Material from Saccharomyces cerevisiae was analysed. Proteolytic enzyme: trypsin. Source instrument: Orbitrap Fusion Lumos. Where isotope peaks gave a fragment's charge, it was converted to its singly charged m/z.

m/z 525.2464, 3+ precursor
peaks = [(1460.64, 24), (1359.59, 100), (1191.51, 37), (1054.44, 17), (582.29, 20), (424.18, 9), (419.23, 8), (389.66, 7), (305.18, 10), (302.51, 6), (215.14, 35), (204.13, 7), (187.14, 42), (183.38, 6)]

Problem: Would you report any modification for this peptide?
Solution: No reportable modification.

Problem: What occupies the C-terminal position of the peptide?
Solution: The residue is lysine (K).

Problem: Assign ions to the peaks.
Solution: y2 = 204.13 | y3 = 305.18 | y4 = 419.23 | y5 = 582.29 | y9 = 1054.44 | y10 = 1191.51 | y12 = 1359.59 | y13 = 1460.64 | b2 = 215.14 | a2 = 187.14

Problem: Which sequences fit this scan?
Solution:
  ITPAHDQNDYNTGK (99%)

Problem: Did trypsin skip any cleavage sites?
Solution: It has none.

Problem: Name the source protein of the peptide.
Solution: Valine--tRNA ligase, mitochondrial (VAS1, P07806), residues 437 to 450.